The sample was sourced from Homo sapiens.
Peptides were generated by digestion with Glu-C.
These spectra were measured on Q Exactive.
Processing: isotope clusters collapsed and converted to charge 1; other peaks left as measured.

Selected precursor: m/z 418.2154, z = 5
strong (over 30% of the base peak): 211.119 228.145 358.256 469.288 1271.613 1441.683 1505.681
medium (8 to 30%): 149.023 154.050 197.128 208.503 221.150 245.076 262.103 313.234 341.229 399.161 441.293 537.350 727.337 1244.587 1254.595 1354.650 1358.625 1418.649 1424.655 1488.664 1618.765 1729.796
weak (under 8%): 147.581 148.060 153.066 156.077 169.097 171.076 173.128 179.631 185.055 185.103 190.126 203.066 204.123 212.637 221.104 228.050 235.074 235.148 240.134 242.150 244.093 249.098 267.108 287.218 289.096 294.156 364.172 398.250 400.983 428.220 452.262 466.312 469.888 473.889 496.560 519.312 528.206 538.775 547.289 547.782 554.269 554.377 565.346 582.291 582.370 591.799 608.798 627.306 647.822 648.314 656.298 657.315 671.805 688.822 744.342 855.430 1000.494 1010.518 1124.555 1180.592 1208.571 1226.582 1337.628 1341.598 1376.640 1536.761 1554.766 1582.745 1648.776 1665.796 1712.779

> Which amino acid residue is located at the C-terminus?
Glutamate, written E.

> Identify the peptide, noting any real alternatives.
ARLQISM[Oxidation]C[Carbamidomethyl]QKKAKEHNE
Conf.: 0.99

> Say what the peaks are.
* 148.060 = y1 +E
* 262.103 = y2 +N
* 399.161 = y3 +H
* 528.206 = y4 +E
* 656.298 = y5 +K
* 727.337 = y6 +A
* 364.172 = y6 2+
* 855.430 = y7 +K
* 428.220 = y7 2+
* 1271.613 = y10 +C[Carbamidomethyl]QK
* 1418.649 = y11 +M[Oxidation]
* 1505.681 = y12 +S
* 1618.765 = y13 +I
* 228.145 = b2 +AR
* 341.229 = b3 +L
* 469.288 = b4 +Q
* 235.148 = b4 2+
* 582.370 = b5 +I
* 244.093 = y2-H2O
* 245.076 = y2-NH3
* 547.289 = y9-H2O 2+
* 547.782 = y9-NH3 2+
* 1254.595 = y10-NH3
* 627.306 = y10-H2O 2+
* 1354.650 = y11-CH4SO
* 1441.683 = y12-CH4SO
* 1488.664 = y12-NH3
* 744.342 = y12-H2O 2+
* 1554.766 = y13-CH4SO
* 1729.796 = y14-NH3
* 211.119 = b2-NH3
* 452.262 = b4-NH3
* 565.346 = b5-NH3
* 313.234 = a3
* 441.293 = a4
* 554.377 = a5
* 235.074 = int SM[Oxidation]
* 242.150 = int LQ
* 249.098 = int EH-H2O
* 267.108 = int EH
* 289.096 = int C[Carbamidomethyl]Q
* 398.250 = int RLQ

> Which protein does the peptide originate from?
Peptidyl-prolyl cis-trans isomerase FKBP5 (FKBP5, Q13451), residues 387 to 403.